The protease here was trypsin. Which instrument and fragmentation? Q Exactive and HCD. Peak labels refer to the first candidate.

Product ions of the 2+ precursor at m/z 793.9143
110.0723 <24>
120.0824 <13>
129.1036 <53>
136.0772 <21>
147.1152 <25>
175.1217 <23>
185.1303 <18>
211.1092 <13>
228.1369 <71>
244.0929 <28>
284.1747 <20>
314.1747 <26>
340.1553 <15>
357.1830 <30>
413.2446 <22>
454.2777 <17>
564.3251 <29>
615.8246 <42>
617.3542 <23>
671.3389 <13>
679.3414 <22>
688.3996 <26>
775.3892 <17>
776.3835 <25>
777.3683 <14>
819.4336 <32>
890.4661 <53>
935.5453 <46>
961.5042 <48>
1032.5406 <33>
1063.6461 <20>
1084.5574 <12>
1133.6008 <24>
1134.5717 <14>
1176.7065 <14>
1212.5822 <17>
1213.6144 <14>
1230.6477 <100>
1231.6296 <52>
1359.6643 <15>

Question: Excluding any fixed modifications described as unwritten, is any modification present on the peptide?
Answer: No, none.

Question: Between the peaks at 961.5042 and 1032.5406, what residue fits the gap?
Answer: The peaks are 71.0364 apart, matching alanine (A) with residue mass 71.0371.

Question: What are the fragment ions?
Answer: y1 = 147.12 | y2 = 284.17 | y4 = 454.28 | y5 = 617.35 | y7 = 819.43 | y8 = 890.47 | y9 = 961.50 | y10 = 1032.54 | y11 = 1133.60 | y12 = 1230.65 | y12^2 = 615.82 | b2 = 228.14 | b3 = 357.18 | y1-H2O = 129.10 | y12-NH3 = 1213.61 | y13-H2O^2 = 671.34 | b2-NH3 = 211.11 | b3-NH3 = 340.16 | b7-H2O = 679.34 | imm(H) = 110.07 | imm(Y) = 136.08

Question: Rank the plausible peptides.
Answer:
#1 INEPTAAAMAYGLHK (confidence 99%)

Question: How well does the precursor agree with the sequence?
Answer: A theoretical m/z of 793.9034 puts the error at +13.7 ppm.

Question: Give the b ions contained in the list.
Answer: b2 and b3.

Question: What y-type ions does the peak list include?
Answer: y1, y2, y4, y5, y7, y8, y9, y10, y11 and y12.

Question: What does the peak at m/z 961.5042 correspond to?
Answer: m/z 961.5042 is due to y9, that is, the last 9 residues (AAMAYGLHK), charge 1+.